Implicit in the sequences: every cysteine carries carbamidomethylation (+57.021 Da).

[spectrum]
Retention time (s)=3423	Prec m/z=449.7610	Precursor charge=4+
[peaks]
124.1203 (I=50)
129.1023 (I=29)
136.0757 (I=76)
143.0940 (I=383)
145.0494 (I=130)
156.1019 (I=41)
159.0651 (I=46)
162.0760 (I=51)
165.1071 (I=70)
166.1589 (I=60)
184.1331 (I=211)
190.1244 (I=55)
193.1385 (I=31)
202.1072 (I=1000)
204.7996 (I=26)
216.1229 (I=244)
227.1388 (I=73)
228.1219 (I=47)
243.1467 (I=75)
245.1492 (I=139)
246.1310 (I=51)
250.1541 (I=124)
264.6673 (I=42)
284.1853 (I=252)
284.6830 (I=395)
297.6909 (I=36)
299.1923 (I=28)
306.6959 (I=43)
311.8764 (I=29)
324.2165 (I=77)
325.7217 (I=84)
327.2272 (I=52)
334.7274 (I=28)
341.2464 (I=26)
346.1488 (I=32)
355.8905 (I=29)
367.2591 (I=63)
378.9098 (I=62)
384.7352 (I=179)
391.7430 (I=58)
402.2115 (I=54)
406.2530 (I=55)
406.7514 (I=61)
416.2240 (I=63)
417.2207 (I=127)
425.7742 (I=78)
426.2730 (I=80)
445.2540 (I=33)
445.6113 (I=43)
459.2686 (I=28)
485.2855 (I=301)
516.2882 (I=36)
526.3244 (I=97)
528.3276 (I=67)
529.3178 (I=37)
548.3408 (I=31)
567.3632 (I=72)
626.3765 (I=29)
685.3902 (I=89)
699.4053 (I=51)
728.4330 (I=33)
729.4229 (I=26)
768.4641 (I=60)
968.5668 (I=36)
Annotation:
- Y immonium, 136.0757
- b4-H2O++, 243.1467
- y4, 417.2207
- y8++, 445.2540
- b4-H2O, 485.2855
- y5, 516.2882
Putative peptide: KINFLKYPIYVGANR
Estimated confidence: low

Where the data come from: Sample origin: Ectocarpus siliculosus. Recorded for this sample: strain: Ec32; material: histones from isolated nuclei; extract: acid-extracted histones, SDS-PAGE gel band, protease digest. Enzyme used for proteolysis: trypsin. Fragment spectra were generated by HCD and measured on Q Exactive HF-X.